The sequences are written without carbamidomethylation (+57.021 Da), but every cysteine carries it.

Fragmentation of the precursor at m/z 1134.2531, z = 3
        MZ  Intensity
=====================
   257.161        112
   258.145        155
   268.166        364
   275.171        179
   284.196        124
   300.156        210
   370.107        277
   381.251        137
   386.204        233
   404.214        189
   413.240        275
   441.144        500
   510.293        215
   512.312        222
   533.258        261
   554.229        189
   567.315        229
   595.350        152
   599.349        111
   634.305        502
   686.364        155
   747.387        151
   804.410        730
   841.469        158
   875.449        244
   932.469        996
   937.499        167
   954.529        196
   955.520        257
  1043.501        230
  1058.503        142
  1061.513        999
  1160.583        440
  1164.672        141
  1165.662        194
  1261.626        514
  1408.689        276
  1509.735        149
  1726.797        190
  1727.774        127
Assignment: LVAEVSLQNPLPVALEGCTFTVEGAGLTEEQK with an M+1 precursor, probability 90%
Explained intensity: 81%
Bonds covered: 20 of 31
Protein match: Protein-glutamine gamma-glutamyltransferase 2 (TGM2, P21980)
Position in protein: 603-634
Taxon: Homo sapiens
Residues the ladder does not order: L1-A3, L7-N9, P10-L11, P12-E16, G17-C18, Q31-K32
Peak assignments: 1061.513 y10; 932.469 y9; 804.410 y7; 1261.626 y12; 634.305 y5; 1160.583 y11; 268.166 int. PVA; 1408.689 y13; 413.240 b4; 533.258 y4; 875.449 y8; 386.204 y3-H2O; 1043.501 y10-H2O; 567.315 int. PVALEG; 512.312 b5; 510.293 int. PVALE; 300.156 int. VAE; 954.529 b9; 1726.797 y16; 404.214 y3; 275.171 y2; 937.499 b9-NH3; 258.145 y2-NH3; 747.387 y6; 1509.735 y14; 1164.672 b11; 381.251 int. LPVA; 284.196 b3; 257.161 y2-H2O; 599.349 b6

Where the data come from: The sample comes from Homo sapiens. Experimental condition: material: cell line; strain: OVCAR5. Proteins were subjected to digestion with trypsin. The spectra were recorded with HCD fragmentation.